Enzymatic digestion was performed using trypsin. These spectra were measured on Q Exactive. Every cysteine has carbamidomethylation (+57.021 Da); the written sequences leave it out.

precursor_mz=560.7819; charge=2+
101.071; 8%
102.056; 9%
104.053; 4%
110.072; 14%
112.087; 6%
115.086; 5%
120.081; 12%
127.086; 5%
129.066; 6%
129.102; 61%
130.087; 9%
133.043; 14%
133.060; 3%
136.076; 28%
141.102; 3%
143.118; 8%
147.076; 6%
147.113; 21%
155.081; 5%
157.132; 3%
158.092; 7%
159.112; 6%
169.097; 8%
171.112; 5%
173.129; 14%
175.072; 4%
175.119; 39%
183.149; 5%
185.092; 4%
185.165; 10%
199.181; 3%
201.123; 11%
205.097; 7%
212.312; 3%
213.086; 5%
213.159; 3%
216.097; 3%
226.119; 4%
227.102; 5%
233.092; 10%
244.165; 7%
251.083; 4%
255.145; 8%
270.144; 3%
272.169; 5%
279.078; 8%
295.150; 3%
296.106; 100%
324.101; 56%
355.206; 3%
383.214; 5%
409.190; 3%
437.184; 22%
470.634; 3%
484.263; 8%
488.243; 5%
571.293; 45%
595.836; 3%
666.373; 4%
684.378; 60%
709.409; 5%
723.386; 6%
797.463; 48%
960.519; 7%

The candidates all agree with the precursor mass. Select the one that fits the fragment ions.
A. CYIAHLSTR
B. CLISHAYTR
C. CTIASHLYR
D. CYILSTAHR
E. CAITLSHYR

Best fit: D
Matched b and y fragment ions: 6 for A, 2 for B, 2 for C, 9 for D and 2 for E.

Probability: 99%
Annotated peaks: 110.072 is imm H, 112.087 is imm R-17, 133.043 is a1, 136.076 is imm Y, 158.092 is y1-17, 173.129 is int(LS-28), 175.119 is y1, 201.123 is int(LS), 295.150 is y2-17, 296.106 is a2, 324.101 is b2, 383.214 is y3, 409.190 is a3, 437.184 is b3, 484.263 is y4, 571.293 is y5, 666.373 is y6-18, 684.378 is y6, 797.463 is y7, 960.519 is y8